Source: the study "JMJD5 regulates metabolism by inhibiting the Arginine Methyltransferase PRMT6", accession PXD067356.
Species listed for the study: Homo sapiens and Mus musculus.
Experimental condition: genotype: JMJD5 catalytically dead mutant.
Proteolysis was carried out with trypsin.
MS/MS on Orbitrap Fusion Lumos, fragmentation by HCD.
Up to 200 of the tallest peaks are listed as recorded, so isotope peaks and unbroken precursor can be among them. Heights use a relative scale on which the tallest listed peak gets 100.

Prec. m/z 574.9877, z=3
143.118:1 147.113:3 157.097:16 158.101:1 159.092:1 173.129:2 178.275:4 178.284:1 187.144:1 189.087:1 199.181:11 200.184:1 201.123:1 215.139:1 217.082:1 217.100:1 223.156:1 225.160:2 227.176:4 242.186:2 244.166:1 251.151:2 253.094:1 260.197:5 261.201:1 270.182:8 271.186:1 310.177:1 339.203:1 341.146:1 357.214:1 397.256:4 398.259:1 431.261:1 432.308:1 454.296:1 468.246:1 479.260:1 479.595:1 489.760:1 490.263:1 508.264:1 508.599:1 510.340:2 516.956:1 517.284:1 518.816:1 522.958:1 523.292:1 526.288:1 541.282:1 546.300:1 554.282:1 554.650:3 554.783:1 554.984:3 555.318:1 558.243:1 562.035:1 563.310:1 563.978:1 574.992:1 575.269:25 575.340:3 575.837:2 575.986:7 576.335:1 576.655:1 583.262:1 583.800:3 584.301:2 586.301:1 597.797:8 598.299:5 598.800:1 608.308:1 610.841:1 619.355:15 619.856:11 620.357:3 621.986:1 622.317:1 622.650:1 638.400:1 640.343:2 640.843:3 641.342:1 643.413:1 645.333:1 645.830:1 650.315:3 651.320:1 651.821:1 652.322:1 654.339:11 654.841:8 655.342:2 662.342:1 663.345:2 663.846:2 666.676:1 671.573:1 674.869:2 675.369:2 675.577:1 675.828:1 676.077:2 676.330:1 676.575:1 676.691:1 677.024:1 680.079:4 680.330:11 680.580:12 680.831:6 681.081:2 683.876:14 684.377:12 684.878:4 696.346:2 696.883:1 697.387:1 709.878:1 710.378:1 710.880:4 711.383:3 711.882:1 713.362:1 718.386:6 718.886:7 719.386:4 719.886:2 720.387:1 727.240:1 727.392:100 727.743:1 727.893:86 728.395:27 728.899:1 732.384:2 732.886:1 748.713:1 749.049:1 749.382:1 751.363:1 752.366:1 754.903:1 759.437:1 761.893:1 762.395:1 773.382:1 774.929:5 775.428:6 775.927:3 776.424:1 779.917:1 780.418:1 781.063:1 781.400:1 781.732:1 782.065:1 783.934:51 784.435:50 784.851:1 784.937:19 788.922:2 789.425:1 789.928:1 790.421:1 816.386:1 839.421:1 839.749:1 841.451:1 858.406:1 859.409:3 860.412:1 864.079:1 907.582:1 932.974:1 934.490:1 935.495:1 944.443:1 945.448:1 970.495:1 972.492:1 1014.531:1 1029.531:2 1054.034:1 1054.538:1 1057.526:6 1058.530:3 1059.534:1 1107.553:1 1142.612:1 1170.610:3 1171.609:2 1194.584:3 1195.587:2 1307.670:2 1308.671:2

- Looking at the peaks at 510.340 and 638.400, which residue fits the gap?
  The step is 128.060; glutamine (Q) has residue mass 128.059 and matches it.

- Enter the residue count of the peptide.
  Residues: 14.

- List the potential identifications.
  (+43.01)-LLSESNERLQLHLK (85%)

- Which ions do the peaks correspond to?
  y1 at 147.113; y2 at 260.197; y3 at 397.256; y4 at 510.340; y5 at 638.400; y7 at 907.582; y7²⁺ at 454.296; y8²⁺ at 518.816; y10²⁺ at 619.355; y11²⁺ at 683.876; y12²⁺ at 727.392; y13²⁺ at 783.934; y13³⁺ at 522.958; b1 at 157.097; b2 at 270.182; b3 at 357.214; b12²⁺ at 732.384; b13²⁺ at 788.922; y10-NH3²⁺ at 610.841; y11-H2O²⁺ at 674.869; y12-H2O²⁺ at 718.386; y12-NH3²⁺ at 718.886; y13-H2O²⁺ at 774.929; y13-NH3²⁺ at 775.428; b3-H2O at 339.203; b4-H2O at 468.246; b13-H2O²⁺ at 779.917; a2 at 242.186; precursor³⁺ at 574.992; int. LS-CO at 173.129; int. SE-CO at 189.087; int. LS at 201.123; int. SE at 217.082; int. LH-CO at 223.156; int. LH at 251.151; b1+i at 158.101; y2+i at 261.201; b2+i at 271.186; y3+i at 398.259; y13³⁺+i at 523.292; y10²⁺+i at 619.856; y10²⁺+2i at 620.357; y11-H2O²⁺+i at 675.369; y11²⁺+i at 684.377; y11²⁺+2i at 684.878; y12-NH3²⁺+i at 719.386; y12-NH3²⁺+2i at 719.886; y12-NH3²⁺+3i at 720.387; y12²⁺+i at 727.893; y12²⁺+2i at 728.395; y12²⁺+3i at 728.899; b12²⁺+i at 732.886; y13-NH3²⁺+i at 775.927; y13-NH3²⁺+2i at 776.424; b13-H2O²⁺+i at 780.418; y13²⁺+i at 784.435; y13²⁺+2i at 784.937; b13²⁺+i at 789.425; b13²⁺+2i at 789.928